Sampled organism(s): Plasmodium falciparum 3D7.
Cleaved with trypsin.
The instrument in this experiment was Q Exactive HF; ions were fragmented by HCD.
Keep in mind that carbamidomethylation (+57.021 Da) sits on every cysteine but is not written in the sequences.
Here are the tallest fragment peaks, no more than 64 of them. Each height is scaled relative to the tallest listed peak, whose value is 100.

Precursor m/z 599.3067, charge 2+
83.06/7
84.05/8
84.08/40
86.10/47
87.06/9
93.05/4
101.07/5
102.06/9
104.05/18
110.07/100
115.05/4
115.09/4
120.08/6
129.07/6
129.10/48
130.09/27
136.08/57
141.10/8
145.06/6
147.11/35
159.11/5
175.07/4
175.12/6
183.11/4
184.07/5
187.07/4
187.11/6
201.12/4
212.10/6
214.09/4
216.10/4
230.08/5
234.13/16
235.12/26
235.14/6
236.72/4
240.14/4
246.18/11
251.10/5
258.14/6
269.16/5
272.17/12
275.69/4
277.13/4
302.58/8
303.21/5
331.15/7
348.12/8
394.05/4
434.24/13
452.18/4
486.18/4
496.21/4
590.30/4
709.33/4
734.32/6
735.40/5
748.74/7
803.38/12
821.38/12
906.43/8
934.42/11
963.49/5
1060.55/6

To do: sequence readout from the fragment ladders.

Charge 2+ and m/z 599.3067 put the neutral mass of the precursor at 1196.599 Da.

y ladder from the C-terminus, baseline water + proton = 19.018:
y1 147.11: +128.09 = K
y2 246.18: +99.07 = V
y4 434.24: +188.06 = a gap that fits G + M, or S + T (order open)
y ion 735.40: +301.16 = residues left unassigned
y ion 963.49: +228.09 = a gap that fits M + P, or N + N (order open)
y ion 1060.55: +97.06 = P
Spacing between the final y ion and MH+: 137.06 = H

b series, N-terminal end first, starting from the mass of a proton (1.007):
b2 235.12: +234.11 = a gap that fits A + Y, or F + S, or H + P (order open)
b ion 821.38: +586.26 = residues left unassigned
What is left from the last b ion to MH+ less water: 358.22 = residues left unassigned

From b 821.38, y 434.24 and the neutral mass: 57.01 = G
From b 821.38, y 246.18 and the neutral mass: 131.05 = M

Sequence with mass gaps: HP{228.09}{301.16}GMVK.

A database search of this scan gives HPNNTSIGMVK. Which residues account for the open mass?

NN accounts for the 228.09 gap (calc. 228.086).
TSI accounts for the 301.16 gap (calc. 301.164).
Whole peptide: calculated 1196.597 Da, measured 1196.599.

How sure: 99%
Identified fragments: 147.11 (y1), 246.18 (y2), 434.24 (y4), 735.40 (y7), 963.49 (y9), 1060.55 (y10), 235.12 (b2), 821.38 (b8), 129.10 (y1-H2O), 130.09 (y1-NH3), 331.15 (b3-H2O), 803.38 (b8-H2O), 934.42 (b9-H2O), 590.30 (precursor-H2O++), 183.11 (int(SI-H2O)), 201.12 (int(SI)), 212.10 (int(PN)), 216.10 (int(NT)), 240.14 (int(SIG-H2O)), 258.14 (int(SIG)), 84.08 (immonium K-NH3), 86.10 (immonium L/I), 87.06 (immonium N), 104.05 (immonium M), 110.07 (immonium H)